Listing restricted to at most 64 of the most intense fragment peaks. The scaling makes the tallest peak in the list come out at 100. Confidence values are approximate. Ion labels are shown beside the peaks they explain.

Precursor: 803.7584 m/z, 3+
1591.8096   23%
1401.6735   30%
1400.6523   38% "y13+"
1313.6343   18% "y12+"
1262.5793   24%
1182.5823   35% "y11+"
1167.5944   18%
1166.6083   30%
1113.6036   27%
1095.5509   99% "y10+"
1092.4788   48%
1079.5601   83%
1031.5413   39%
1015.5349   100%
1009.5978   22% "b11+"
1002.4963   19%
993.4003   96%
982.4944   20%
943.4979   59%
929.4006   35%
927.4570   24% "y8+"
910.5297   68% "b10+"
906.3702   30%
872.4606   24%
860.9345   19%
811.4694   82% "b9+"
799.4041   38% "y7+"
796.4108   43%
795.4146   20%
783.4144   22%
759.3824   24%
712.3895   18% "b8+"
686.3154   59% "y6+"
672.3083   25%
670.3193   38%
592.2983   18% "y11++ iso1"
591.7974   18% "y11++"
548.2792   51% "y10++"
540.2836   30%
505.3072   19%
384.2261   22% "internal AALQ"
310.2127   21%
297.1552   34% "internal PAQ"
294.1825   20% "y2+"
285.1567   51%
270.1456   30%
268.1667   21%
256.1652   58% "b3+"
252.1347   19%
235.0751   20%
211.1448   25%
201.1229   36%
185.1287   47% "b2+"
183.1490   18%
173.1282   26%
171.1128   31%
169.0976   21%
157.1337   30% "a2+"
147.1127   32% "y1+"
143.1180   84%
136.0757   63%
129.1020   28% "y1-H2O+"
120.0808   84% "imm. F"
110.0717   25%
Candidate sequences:
1) IAALQSAGVVVSMSPAQLGSTM[+15.9949]FK (99%)
Elemental formula: C105H177N27O33S2
Monoisotopic mass: 2408.2444 Da
Mass error: +3.7 ppm
Intensity explained: 40%
Protein match: Succinate--CoA ligase [ADP/GDP-forming] subunit alpha, mitochondrial (SUCLG1, A0A6A4T5B8)
Location: 256-279
Order not shown by the fragments: I1-A2, L4-G8, P15-A16, G19-M22

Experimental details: Sample species: Scophthalmus maximus. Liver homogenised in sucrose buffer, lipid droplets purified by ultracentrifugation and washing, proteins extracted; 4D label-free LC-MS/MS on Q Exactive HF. Proteins were digested with trypsin. Mass spectrometer Q Exactive HF, fragmentation HCD.